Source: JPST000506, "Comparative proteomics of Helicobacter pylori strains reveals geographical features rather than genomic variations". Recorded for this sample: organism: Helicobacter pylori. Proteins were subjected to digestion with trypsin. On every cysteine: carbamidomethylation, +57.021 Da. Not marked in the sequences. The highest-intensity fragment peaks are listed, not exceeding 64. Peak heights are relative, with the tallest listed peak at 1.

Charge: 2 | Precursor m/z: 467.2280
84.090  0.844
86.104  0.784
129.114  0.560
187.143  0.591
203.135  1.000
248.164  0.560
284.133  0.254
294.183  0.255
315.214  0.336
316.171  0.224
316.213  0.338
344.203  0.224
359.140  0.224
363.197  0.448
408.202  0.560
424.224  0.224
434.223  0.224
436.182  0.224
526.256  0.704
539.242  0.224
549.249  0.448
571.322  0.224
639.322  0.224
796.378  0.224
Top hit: M(+15.99)FIYDTK (very high, 99%)
Modified residues: oxidation on M1
Chemical formula: C43H64N8O13S
Calculated mass: 932.4314 Da
Error: +10.8 ppm
Backbone bonds with an ion: 3 of 6
Source protein: Cysteine--tRNA ligase (cysS, P41259)
Residues: 1-7
Taxon: Helicobacter pylori
Measured neutral mass: 932.441 Da
Fragment assignments:
  248.164 y2
  363.197 y3
  526.256 y4
  408.202 b3
  344.203 b3-CH4SO
  424.224 FIY internal